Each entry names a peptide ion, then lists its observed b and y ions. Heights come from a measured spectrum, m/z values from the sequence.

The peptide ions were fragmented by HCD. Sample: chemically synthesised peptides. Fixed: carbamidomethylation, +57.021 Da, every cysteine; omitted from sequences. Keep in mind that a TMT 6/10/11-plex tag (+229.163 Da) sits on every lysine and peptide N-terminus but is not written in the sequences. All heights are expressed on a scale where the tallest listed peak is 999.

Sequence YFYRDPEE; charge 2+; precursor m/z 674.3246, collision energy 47
-----
148.06 (110) <y1>
277.10 (50) <y2>
374.16 (270) <y3>
393.23 (989) <b1>
430.24 (120) <b4++>
487.75 (150) <b5++>
489.18 (40) <y4>
540.30 (999) <b2>
645.28 (60) <y5>
703.37 (330) <b3>
955.42 (30) <y7>
-----

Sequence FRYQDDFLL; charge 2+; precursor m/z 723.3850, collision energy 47
-----
132.10 (80) <y1>
245.19 (60) <y2>
377.24 (200) <b1>
412.73 (100) <b4++>
470.25 (609) <b5++>
527.76 (999) <b6++>
533.34 (70) <b2>
601.30 (20) <b7++>
696.40 (150) <b3>
824.46 (40) <b4>
939.49 (130) <b5>
1054.52 (240) <b6>
-----

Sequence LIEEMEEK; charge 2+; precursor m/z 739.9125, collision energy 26
-----
343.25 (989) <b1>
376.28 (539) <y1>
456.34 (589) <b2>
505.32 (410) <y2>
585.38 (480) <b3>
634.36 (260) <y3>
714.42 (549) <b4>
765.40 (480) <y4>
845.46 (230) <b5>
894.44 (480) <y5>
974.51 (360) <b6>
1023.49 (749) <y6>
1103.55 (390) <b7>
1136.57 (999) <y7>
-----

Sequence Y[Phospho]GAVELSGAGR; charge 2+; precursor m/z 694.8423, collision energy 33
-----
175.12 (589) <y1>
232.14 (160) <y2>
303.18 (70) <y3>
360.20 (300) <y4>
447.23 (320) <y5>
473.20 (260) <b1>
530.22 (120) <b2>
560.32 (839) <y6>
601.26 (310) <b3>
689.36 (519) <y7>
700.33 (579) <b4>
788.43 (150) <y8>
829.37 (999) <b5>
859.46 (100) <y9>
916.48 (420) <y10>
942.45 (440) <b6>
1029.49 (120) <b7>
1157.54 (190) <b9>
1214.57 (230) <b10>
-----

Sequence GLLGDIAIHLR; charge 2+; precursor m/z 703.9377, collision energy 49
-----
175.12 (739) <y1>
287.19 (490) <b1>
288.20 (150) <y2>
400.28 (310) <b2>
425.26 (100) <y3>
513.36 (170) <b3>
538.35 (30) <y4>
570.38 (80) <b4>
609.38 (50) <y5>
685.41 (999) <b5>
722.47 (210) <y6>
798.49 (260) <b6>
837.49 (20) <y7>
869.53 (300) <b7>
894.52 (30) <y8>
982.61 (30) <b8>
1007.60 (20) <y9>
-----

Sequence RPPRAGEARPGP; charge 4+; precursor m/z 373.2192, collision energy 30
-----
116.07 (999) <y1>
173.09 (433) <y2>
193.64 (899) <b1++>
242.17 (67) <b2++>
246.16 (200) <b4+++>
270.14 (533) <y3>
288.85 (67) <b6+++>
331.86 (333) <b7+++>
355.54 (133) <b8+++>
368.87 (233) <y11+++>
386.27 (100) <b1>
407.58 (233) <b9+++>
426.25 (266) <y4>
439.93 (67) <b10+++>
455.75 (67) <y9++>
458.94 (67) <b11+++>
497.28 (633) <y5>
504.27 (433) <y10++>
532.81 (200) <b8++>
552.80 (932) <y11++>
626.33 (67) <y6>
683.35 (100) <y7>
754.38 (67) <y8>
-----

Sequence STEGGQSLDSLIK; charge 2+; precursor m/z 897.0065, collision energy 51
-----
317.20 (999) <b1>
376.28 (609) <y1>
418.25 (470) <b2>
489.36 (160) <y2>
547.29 (509) <b3>
602.44 (30) <y3>
604.31 (330) <b4>
661.34 (300) <b5>
689.48 (40) <y4>
789.39 (220) <b6>
876.43 (90) <b7>
989.51 (20) <b8>
1104.54 (70) <b9>
-----

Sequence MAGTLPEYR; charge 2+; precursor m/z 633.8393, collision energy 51
-----
175.12 (999) <y1>
338.18 (769) <y2>
339.18 (170) <y5++>
361.21 (589) <b1>
432.25 (400) <b2>
467.22 (20) <y3>
489.27 (789) <b3>
564.28 (120) <y4>
590.32 (709) <b4>
677.36 (20) <y5>
703.40 (90) <b5>
835.43 (20) <y7>
-----

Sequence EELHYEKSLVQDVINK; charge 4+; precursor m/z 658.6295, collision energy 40
-----
302.21 (20) <y3++>
359.21 (100) <b1>
369.70 (460) <b4++>
376.28 (599) <y1>
451.23 (80) <b5++>
463.26 (270) <b7+++>
473.28 (130) <y6++>
488.26 (450) <b2>
490.32 (999) <y2>
492.27 (539) <b8+++>
515.76 (140) <b6++>
529.96 (250) <b9+++>
562.99 (150) <b10+++>
601.34 (699) <b3>
603.40 (669) <y3>
605.67 (80) <b11+++>
644.02 (330) <b12+++>
694.38 (130) <b7++>
702.47 (130) <y4>
737.90 (170) <b8++>
738.40 (350) <b4>
794.44 (180) <b9++>
817.50 (180) <y5>
843.98 (110) <b10++>
866.02 (30) <y11++>
901.46 (50) <b5>
908.01 (120) <b11++>
945.56 (60) <y6>
947.56 (40) <y12++>
965.52 (360) <b12++>
1044.63 (40) <y7>
-----

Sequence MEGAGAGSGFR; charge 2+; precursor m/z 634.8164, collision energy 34
-----
175.12 (999) <y1>
322.19 (70) <y2>
361.21 (759) <b1>
379.21 (80) <y3>
466.24 (70) <y4>
490.25 (749) <b2>
523.26 (140) <y5>
547.27 (260) <b3>
594.30 (80) <y6>
618.31 (410) <b4>
651.32 (260) <y7>
675.33 (460) <b5>
722.36 (140) <y8>
746.37 (450) <b6>
779.38 (909) <y9>
803.39 (400) <b7>
890.42 (410) <b8>
908.42 (709) <y10>
947.45 (559) <b9>
1094.51 (340) <b10>
-----

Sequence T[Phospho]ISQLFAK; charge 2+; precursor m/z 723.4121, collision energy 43
-----
376.28 (979) <y1>
411.18 (290) <b1>
447.31 (999) <y2>
594.38 (879) <y3>
707.47 (360) <y4>
739.36 (30) <b4>
835.52 (100) <y5>
922.56 (300) <y6>
1035.64 (80) <y7>
-----

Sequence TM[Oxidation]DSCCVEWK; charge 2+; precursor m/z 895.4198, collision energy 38
-----
331.22 (438) <b1>
376.28 (968) <y1>
478.25 (41) <b2>
562.36 (999) <y2>
593.28 (153) <b3>
680.31 (31) <b4>
691.40 (449) <y3>
790.47 (163) <y4>
840.34 (31) <b5>
950.50 (122) <y5>
1000.37 (51) <b6>
1099.44 (20) <b7>
1110.53 (82) <y6>
1197.56 (255) <y7>
1228.48 (51) <b8>
1312.59 (61) <y8>
1414.56 (10) <b9>
-----

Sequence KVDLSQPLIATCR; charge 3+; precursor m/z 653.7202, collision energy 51
-----
175.12 (250) <y1>
294.22 (90) <b1++>
335.15 (70) <y2>
343.75 (50) <b2++>
401.27 (999) <b3++>
436.20 (50) <y3>
457.81 (80) <b4++>
501.32 (120) <b5++>
507.23 (120) <y4>
565.35 (100) <b6++>
587.43 (110) <b1>
620.32 (90) <y5>
686.50 (20) <b2>
733.40 (50) <y6>
801.52 (160) <b3>
830.46 (70) <y7>
914.61 (20) <b4>
1001.64 (20) <b5>
1129.70 (10) <b6>
1158.63 (20) <y10>
-----